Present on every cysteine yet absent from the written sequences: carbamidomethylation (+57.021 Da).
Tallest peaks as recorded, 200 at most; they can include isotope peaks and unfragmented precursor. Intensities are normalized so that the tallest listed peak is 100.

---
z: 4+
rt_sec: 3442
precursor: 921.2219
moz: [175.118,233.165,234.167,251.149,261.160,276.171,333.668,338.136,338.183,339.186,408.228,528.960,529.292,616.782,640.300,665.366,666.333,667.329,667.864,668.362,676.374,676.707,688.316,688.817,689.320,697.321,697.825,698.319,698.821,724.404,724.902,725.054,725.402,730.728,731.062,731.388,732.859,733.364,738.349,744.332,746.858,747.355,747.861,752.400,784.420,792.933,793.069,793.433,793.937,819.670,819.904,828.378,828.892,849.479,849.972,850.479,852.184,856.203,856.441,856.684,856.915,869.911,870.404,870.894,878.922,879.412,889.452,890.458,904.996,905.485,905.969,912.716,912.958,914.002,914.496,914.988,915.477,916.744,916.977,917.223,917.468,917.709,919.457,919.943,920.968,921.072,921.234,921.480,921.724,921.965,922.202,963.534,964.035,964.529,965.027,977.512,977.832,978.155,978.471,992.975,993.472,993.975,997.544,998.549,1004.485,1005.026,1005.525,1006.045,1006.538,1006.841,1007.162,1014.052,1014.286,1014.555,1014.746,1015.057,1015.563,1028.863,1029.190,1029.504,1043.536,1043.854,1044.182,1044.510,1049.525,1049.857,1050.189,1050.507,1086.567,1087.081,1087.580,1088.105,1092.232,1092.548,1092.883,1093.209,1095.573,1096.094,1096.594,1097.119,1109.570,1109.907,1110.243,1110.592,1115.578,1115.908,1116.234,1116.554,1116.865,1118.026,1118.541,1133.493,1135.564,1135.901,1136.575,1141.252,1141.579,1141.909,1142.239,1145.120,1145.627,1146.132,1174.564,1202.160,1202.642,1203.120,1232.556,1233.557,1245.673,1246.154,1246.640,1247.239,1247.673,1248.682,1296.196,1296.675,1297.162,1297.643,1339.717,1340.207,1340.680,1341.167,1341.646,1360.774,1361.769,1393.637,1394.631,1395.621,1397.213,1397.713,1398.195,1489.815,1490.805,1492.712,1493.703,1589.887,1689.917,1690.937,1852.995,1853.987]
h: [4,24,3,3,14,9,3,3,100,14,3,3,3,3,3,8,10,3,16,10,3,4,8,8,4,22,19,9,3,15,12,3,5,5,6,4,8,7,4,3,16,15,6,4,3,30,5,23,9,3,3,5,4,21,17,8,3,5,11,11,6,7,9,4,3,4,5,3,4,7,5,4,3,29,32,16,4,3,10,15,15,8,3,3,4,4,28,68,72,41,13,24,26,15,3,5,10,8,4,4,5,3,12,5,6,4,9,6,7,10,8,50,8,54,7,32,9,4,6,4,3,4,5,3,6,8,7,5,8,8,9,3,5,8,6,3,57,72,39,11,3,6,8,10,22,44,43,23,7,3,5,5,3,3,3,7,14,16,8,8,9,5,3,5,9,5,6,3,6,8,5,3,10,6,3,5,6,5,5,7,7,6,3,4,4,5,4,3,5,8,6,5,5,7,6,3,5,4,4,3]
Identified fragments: y1 = 175.12, y2 = 338.18, y5 = 666.33, y5^2 = 333.67, y12^2 = 667.86, y13^2 = 724.40, y14^2 = 792.93, y14^3 = 528.96, y15^2 = 849.48, y16^2 = 914.00, y17^2 = 963.53, y18^2 = 1014.05, y18^3 = 676.37, y19^2 = 1095.57, y19^3 = 730.73, y20^2 = 1145.12, y21^2 = 1202.16, y22^2 = 1245.67, y23^2 = 1296.20, y24^2 = 1339.72, y25^2 = 1397.21, y26^3 = 977.51, y29^3 = 1092.23, y30^3 = 1141.25, b2 = 261.16, b3 = 408.23, b5 = 665.37, b6 = 752.40, b7 = 889.45, b8 = 1004.49, b11^2 = 640.30, b12 = 1393.64, b12^2 = 697.32, b13 = 1492.71, b13^2 = 746.86, b14^2 = 828.38, b15^2 = 878.92, b17^2 = 992.98, b18^2 = 1049.53, b19^2 = 1118.03, b20^2 = 1174.56, b30^3 = 1115.58, y14-NH3^2 = 784.42, y16-H2O^2 = 905.00, y16-NH3^2 = 905.49, y18-NH3^2 = 1005.53, y19-H2O^2 = 1086.57, b12-H2O^2 = 688.32, b12-NH3^2 = 688.82, b13-NH3^2 = 738.35, b15-H2O^2 = 869.91, b15-NH3^2 = 870.40, b16-H2O^2 = 919.46, a2 = 233.17, prec-NH3^4 = 916.98, int(LH) = 251.15, int(FK) = 276.17, a2+i = 234.17, y2+i = 339.19, y14^3+i = 529.29, y12^2+i = 668.36, y18^3+i = 676.71, b12-NH3^2+i = 689.32, b12^2+i = 697.83, y13^2+i = 724.90, y13^2+2i = 725.40, y19^3+i = 731.06, b13^2+i = 747.36, b13^2+2i = 747.86, y14^2+i = 793.43, y14^2+2i = 793.94, b7+i = 890.46, y16^2+i = 914.50, prec-NH3^4+i = 917.22, prec-NH3^4+2i = 917.47, y17^2+i = 964.04, y17^2+2i = 964.53, y17^2+3i = 965.03, b17^2+i = 993.47, b17^2+2i = 993.98, y18^2+i = 1014.56, y18^2+2i = 1015.06, y18^2+3i = 1015.56, b30^3+i = 1115.91, b30^3+2i = 1116.23, y30^3+i = 1141.58, y30^3+2i = 1141.91, y30^3+3i = 1142.24, y20^2+i = 1145.63, y20^2+2i = 1146.13, y24^2+i = 1340.21, b12+i = 1394.63, y25^2+i = 1397.71, b13+i = 1493.70
Top hit: FIFKESHDSTSNVYTVELHIGKVVLGDRGDYR
Assignment confidence: confident
Runners-up: none in contention
PTMs: none | Bond coverage: 21 of 31

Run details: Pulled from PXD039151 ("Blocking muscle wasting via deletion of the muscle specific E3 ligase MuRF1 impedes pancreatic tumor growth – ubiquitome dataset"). Organism: Mus musculus. The sample: material: tibialis anterior muscle (pooled); extract: diGly (K-ε-GG) ubiquitin remnant peptide enrichment. Digested with trypsin. How were the spectra acquired? On Orbitrap Fusion Lumos, using HCD.